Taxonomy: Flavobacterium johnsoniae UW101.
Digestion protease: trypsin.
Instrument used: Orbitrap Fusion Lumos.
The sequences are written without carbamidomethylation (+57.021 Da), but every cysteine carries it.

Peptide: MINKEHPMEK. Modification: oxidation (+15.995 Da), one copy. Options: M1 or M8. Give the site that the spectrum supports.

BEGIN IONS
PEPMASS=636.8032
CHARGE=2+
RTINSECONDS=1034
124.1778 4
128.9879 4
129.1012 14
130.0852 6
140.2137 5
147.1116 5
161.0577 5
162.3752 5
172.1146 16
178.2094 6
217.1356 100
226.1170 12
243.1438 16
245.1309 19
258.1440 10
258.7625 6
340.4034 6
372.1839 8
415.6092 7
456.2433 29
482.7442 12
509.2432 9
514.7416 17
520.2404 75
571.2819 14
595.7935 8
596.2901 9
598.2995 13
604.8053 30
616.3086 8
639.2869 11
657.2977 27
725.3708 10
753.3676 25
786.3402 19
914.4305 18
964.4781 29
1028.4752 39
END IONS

It is M8, and not M1, that fits y4 at 520.2404, y5 at 657.2977 and y8 at 1028.4752. It is on M8, making the peptide MINKEHPM[Oxidation]EK.

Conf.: firm
Peak assignments:
y1-H2O	129.1012
y1-NH3	130.0852
y1	147.1116
a2	217.1356
NK internal	243.1438
b2	245.1309
y2-H2O	258.1440
NKE internal	372.1839
y4-CH4SO	456.2433
y8-CH4SO²⁺	482.7442
NKEH internal	509.2432
y8²⁺	514.7416
y4	520.2404
y9²⁺	571.2819
b5-H2O	598.2995
precursor-CH4SO²⁺	604.8053
b5	616.3086
y5-H2O	639.2869
y5	657.2977
a6	725.3708
b6	753.3676
y6	786.3402
y7	914.4305
y8-CH4SO	964.4781
y8	1028.4752